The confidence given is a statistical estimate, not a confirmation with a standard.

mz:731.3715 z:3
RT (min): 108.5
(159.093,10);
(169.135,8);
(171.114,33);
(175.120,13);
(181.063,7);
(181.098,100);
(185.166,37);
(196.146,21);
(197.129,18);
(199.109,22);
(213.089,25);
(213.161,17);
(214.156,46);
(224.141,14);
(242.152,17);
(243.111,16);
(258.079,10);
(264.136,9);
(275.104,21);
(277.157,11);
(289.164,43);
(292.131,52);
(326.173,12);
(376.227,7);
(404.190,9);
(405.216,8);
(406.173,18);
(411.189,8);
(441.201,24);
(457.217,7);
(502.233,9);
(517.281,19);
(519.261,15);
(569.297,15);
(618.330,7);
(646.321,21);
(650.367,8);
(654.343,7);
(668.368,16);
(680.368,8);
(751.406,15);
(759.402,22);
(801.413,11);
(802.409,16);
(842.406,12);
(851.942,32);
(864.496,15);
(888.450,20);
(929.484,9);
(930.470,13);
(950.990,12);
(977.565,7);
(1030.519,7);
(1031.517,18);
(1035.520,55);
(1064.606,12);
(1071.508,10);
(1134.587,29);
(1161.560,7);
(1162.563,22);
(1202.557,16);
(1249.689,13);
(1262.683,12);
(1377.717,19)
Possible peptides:
- YQPTPN[Deamidated]IDKVFEIEIDGGR (prob. 0.95)
Mods: deamidation on N6; Elemental formula: C98H150N24O33; Theoretical neutral mass: 2191.0797 Da; Precursor error: +5.9 ppm; Intensity explained: 39%; Cleavages seen: 13 of 18; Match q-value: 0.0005; Neutral mass: 2191.093 Da
Peak identities:
175.120,y1
289.164,y3
404.190,y4
517.281,y5
646.321,y6
759.402,y7
888.450,y8
1035.520,y9
1134.587,y10
1262.683,y11
1377.717,y12
851.942,y15²⁺
950.990,y17²⁺
292.131,b2
275.104,b2-NH3
264.136,a2
326.173,PN[Deamidated]I internal
411.189,PTPN[Deamidated] internal
441.201,PN[Deamidated]ID internal
569.297,PN[Deamidated]IDK internal
668.368,PN[Deamidated]IDKV internal

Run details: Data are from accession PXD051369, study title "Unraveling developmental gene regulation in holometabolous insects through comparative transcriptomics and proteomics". The sample was obtained from Bombyx mori. Sample conditions: material: whole animal; time: egg, freshly laid (white); stage: egg. Enzymatic digestion was performed using trypsin. Fragmentation by HCD; spectra measured on Orbitrap Exploris 480.